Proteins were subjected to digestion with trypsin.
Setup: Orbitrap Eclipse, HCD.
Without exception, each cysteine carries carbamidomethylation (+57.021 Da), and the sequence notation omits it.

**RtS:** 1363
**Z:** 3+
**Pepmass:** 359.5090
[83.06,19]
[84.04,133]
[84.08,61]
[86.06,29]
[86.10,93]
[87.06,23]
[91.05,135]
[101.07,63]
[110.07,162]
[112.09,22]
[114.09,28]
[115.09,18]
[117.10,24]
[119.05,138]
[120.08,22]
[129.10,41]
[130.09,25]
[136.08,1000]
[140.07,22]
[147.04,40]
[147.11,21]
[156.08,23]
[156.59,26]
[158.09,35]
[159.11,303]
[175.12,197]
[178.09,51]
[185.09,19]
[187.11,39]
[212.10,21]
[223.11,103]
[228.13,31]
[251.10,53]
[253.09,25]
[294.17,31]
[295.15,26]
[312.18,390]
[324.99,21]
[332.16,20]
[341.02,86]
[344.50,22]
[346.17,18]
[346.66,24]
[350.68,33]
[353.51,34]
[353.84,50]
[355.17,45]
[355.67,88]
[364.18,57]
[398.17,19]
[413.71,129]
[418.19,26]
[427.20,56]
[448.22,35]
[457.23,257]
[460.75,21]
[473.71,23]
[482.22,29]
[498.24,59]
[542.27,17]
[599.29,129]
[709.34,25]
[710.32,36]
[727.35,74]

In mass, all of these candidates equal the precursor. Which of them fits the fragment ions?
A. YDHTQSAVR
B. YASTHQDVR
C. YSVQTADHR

Best fit: C
Ion matches (b and y): 2 for A, 2 for B and 11 for C.

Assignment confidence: secure, 99%
Explained peaks:
175.12	y1+
312.18	y2+
156.59	y2++
427.20	y3+
498.24	y4+
599.29	y5+
727.35	y6+
364.18	y6++
413.71	y7++
457.23	y8++
251.10	b2+
158.09	y1-NH3+
294.17	y2-H2O+
295.15	y2-NH3+
709.34	y6-H2O+
710.32	y6-NH3+
355.17	y6-H2O++
355.67	y6-NH3++
448.22	y8-H2O++
332.16	b3-H2O+
223.11	a2+
353.51	precursor-H2O+++
353.84	precursor-NH3+++
159.11	int SV-CO
187.11	int SV
228.13	int VQ
253.09	int DH
84.04	immonium Q-NH3
101.07	immonium Q
110.07	immonium H
112.09	immonium R-NH3
136.08	immonium Y